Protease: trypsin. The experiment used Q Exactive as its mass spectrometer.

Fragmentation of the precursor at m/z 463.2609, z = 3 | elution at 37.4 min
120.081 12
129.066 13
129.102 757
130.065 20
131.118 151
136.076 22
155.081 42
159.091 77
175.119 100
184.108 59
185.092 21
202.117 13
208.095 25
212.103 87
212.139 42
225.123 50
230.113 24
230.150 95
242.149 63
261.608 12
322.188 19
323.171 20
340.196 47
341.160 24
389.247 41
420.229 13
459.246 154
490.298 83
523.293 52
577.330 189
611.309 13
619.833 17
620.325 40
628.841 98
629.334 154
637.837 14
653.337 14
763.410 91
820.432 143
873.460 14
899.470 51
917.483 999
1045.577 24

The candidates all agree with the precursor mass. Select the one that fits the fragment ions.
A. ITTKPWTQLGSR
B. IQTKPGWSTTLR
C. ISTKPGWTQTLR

IQTKPGWSTTLR (B). b and y ions matched to peaks: 2 for A, 11 for B and 3 for C.

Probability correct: 99%
Labelled peaks: 155.081 -> int(PG), 159.091 -> immonium W, 175.119 -> y1, 202.117 -> int(QT-CO), 212.103 -> int(QT-H2O), 212.139 -> int(TK-H2O), 225.123 -> b2-NH3, 230.113 -> int(QT), 230.150 -> int(TK), 242.149 -> b2, 341.160 -> int(PGW), 389.247 -> y3, 459.246 -> y8++, 490.298 -> y4, 523.293 -> y9++, 577.330 -> y5, 628.841 -> y11-H2O++, 629.334 -> y11-NH3++, 763.410 -> y6, 820.432 -> y7, 899.470 -> y8-H2O, 917.483 -> y8, 1045.577 -> y9